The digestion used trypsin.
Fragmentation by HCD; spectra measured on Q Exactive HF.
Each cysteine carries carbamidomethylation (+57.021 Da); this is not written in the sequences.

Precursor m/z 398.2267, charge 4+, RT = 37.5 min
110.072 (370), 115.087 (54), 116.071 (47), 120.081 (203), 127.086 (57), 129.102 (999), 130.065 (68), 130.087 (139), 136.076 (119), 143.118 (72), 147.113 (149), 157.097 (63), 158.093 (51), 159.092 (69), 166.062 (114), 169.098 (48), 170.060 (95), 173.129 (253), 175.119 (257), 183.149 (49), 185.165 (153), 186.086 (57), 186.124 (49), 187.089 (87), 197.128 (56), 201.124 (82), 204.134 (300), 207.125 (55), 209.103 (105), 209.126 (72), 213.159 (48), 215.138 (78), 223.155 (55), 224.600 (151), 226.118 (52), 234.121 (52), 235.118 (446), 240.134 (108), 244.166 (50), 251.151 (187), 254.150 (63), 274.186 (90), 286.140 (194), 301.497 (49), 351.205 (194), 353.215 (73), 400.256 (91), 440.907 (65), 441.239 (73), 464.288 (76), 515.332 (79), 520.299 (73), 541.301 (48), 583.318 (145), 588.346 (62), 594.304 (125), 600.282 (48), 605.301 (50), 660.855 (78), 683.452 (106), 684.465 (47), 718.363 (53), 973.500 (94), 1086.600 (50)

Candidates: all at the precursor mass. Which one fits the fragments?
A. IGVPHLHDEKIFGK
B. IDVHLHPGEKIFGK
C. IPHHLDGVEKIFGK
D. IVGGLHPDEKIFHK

Best fit: A
b and y ions matched to peaks: 8 for A, 4 for B, 4 for C and 4 for D.

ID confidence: 0.99
Marked peaks:
110.07	immonium H
120.08	immonium F
129.10	y1-18
130.09	y1-17
143.12	a2
147.11	y1
186.12	y2-18
204.13	y2
254.15	internal GVP
351.21	y3
440.91	y11(3+)
441.24	y11(3+) isotope
464.29	y4
660.86	y11(2+)
973.50	y8
1086.60	y9